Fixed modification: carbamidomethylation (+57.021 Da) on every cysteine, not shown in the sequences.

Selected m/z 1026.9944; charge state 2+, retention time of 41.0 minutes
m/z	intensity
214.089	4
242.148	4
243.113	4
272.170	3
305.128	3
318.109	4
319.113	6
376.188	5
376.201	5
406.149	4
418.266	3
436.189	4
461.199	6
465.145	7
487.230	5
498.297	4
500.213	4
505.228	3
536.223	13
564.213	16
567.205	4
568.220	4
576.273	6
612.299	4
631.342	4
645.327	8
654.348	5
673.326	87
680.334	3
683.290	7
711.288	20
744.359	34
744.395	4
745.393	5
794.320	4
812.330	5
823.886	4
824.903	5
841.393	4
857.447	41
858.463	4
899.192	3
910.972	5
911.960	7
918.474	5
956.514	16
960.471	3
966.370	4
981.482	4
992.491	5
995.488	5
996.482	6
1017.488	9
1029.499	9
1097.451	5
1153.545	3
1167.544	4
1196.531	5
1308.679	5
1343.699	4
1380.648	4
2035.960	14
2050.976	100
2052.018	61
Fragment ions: 318.109 b3; 376.188 y4; 465.145 b4; 487.230 y5-H2O; 500.213 b5-CH4SO; 505.228 y5; 536.223 a5; 564.213 b5; 576.273 y6; 673.326 y7; 683.290 a6; 711.288 b6; 744.359 y8; 745.393 y15(2+); 794.320 b7-H2O; 812.330 b7; 857.447 y9; 956.514 y10; 966.370 b9-H2O; 1097.451 b10; 1196.531 b11; 1380.648 b13
Assignment: MADM[+15.9949]VFTGDLVLAPAEGSGR - strong, 95%
Modified residues: oxidation on M4
Molecular formula: C87H141N23O30S2
Calculated monoisotopic mass: 2051.9656 Da
Mass error: +4.2 ppm
Share of listed intensity explained: 46%
Protein match: Zn-dependent hydrolase, glyoxalase II family (CCNA_00483, A0A0H3C6Y7)
Location: 154-173
Species: Caulobacter vibrioides
Neutral mass: 2051.974 Da

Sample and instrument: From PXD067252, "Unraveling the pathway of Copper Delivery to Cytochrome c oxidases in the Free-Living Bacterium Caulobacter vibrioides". The sample was sourced from Caulobacter vibrioides NA1000. Recorded for this sample: strain: NA1000; material: whole cells. Proteolysis was carried out with trypsin. Spectra were acquired on timsTOF Pro.